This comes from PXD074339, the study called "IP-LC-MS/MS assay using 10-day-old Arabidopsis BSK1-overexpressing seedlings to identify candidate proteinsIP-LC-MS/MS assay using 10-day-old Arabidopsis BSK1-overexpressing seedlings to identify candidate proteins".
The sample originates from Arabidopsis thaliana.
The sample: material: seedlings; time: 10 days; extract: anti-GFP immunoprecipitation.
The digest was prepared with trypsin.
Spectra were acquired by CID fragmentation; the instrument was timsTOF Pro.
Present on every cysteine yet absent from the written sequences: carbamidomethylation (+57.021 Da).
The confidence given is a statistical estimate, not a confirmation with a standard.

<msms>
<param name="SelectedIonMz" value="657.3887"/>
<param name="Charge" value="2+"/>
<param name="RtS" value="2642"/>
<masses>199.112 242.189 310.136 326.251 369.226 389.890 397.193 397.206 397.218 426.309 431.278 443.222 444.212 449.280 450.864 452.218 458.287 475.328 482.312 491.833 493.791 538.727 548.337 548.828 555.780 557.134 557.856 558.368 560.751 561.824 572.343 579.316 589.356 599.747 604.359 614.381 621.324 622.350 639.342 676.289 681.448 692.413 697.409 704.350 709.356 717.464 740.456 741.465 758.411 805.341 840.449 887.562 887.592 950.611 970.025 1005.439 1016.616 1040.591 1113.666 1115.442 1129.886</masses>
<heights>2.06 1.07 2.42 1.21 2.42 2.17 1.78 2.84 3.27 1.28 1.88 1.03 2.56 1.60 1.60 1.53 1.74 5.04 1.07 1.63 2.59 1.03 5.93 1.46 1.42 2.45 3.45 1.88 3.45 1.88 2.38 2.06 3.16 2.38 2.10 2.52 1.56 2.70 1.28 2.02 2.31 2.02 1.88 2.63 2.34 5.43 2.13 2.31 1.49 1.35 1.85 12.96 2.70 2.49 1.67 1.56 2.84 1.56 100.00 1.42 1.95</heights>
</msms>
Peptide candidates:
1. SLPEGLLESIKK 99%
PTMs: none | Formula: C59H104N14O19 | Theoretical neutral mass: 1312.7602 Da | Error: +2.0 ppm | Backbone bonds with an ion: 6 of 11 | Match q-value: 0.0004 | Observed mass: 1312.763 Da
Annotation:
- y10, 1113.67
- y8, 887.56
- y10-H2O++, 548.34
- y6, 717.46
- y4, 475.33
- y9, 1016.62
- y5, 604.36
- b6-H2O, 579.32
- b7-H2O, 692.41
- y10-NH3++, 548.83
- int. PEGLLE, 639.34
- int. IK, 242.19